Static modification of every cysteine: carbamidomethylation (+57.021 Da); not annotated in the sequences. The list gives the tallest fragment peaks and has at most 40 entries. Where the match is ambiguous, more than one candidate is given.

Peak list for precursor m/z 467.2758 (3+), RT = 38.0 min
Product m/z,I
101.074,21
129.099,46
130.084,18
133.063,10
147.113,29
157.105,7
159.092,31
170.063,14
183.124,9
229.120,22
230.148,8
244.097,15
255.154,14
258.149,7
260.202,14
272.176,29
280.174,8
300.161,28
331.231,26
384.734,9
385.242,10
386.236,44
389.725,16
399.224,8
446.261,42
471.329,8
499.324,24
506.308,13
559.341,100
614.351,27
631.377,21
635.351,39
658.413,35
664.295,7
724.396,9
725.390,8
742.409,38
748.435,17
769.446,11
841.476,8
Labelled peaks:
ion	m/z
y1 +K	147.113
y2 +L	260.202
y3 +A	331.231
y4 +D	446.261
y5 +L	559.341
y5^2+	280.174
y6 +V	658.413
b2 +KT	230.148
b4 +GV	386.236
b5 +L	499.324
b6 +D	614.351
b7 +Q	742.409
b8 +V	841.476
y1-NH3	130.084
y7-NH3	769.446
y7-H2O^2+	384.734
b7-H2O	724.396
b7-NH3	725.390
a5	471.329
int. LD	229.120
int. VLDA	399.224
Likeliest peptide: KTGVLDQVLDALK
Match probability: 99%
PTMs: none | Molecular formula: C62H110N16O20 | Theoretical neutral mass: 1398.8082 Da | Precursor error: -1.9 ppm | Explained intensity: 58% | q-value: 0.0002 | Source protein: NADPH-dependent aldehyde reductase YqhD (yqhD, Q46856) | Residues: 43-55 | Species: Escherichia coli | Order not fixed by the main ion series: K1-T2, G3-V4

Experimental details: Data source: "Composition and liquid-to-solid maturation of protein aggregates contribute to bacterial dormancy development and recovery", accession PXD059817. Species sampled: Escherichia coli. Proteins were cut into peptides with trypsin. The instrument was Q Exactive HF.